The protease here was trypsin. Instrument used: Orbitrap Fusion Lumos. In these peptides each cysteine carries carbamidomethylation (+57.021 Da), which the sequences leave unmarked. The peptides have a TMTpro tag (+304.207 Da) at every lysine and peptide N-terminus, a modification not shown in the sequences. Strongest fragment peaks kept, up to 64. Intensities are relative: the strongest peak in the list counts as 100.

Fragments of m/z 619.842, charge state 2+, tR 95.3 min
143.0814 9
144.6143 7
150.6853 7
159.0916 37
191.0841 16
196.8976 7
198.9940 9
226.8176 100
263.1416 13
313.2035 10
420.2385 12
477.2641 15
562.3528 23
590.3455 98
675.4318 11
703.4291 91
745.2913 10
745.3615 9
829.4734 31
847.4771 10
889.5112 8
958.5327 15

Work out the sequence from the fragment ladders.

The precursor m/z of 619.842 at charge 2+ translates to a neutral mass of 1237.669 Da.

b ladder from the N-terminus, baseline proton = 1.007:
b1 420.2385: +419.2312 = D with the terminal +304.21
b2 477.2641: +57.0256 = G
b3 590.3455: +113.0814 = L/I
b4 703.4291: +113.0836 = L/I
b5 889.5112: +186.0821 = W
The last b ion falls 331.15 short of MH+ minus water, which corresponds to a stretch of undetermined residues

Together the steps give DGLLW[331.15], with each open stretch written as its mass. I and L are not distinguished.

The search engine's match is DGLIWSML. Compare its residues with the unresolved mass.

- SML: calculated 331.157, observed 331.15
Its calculated mass is 1237.670 Da, and the precursor gives 1237.669.

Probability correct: 99%
Marked peaks: imm(W) = 159.0916, y2 = 263.1416, b1 = 420.2385, b2 = 477.2641, a3 = 562.3528, b3 = 590.3455, a4 = 675.4318, b4 = 703.4291, b5 = 889.5112, b6-H2O = 958.5327